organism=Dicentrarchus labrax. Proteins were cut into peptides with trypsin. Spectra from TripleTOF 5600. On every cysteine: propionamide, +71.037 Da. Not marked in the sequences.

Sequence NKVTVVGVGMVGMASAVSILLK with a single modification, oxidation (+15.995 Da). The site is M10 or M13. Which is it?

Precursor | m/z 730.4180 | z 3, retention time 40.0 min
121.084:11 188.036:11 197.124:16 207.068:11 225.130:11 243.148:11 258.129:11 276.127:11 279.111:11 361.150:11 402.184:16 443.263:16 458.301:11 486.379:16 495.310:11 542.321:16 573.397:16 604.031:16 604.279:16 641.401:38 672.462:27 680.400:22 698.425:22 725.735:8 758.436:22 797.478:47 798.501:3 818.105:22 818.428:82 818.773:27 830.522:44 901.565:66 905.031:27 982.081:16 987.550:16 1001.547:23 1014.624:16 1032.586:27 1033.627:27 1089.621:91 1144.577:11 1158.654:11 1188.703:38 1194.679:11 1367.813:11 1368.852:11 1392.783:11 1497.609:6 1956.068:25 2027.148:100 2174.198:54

So it is M10: NKVTVVGVGM[Oxidation]VGMASAVSILLK. ion(s): b10+ at 1001.547, y11+ at 1089.621 and y12+ at 1188.703 | fits: M10 | does not fit: M13.

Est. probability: 0.99
Ions assigned: [(1089.621, "y11+"), (901.565, "y9+"), (797.478, "b8+"), (830.522, "y8+"), (641.401, "b6+"), (1188.703, "y12+"), (672.462, "y6+"), (1001.547, "b10+"), (680.400, "b7-H2O+"), (698.425, "b7+"), (443.263, "b4+"), (542.321, "b5+"), (573.397, "y5+"), (243.148, "b2+"), (1392.783, "y14+")]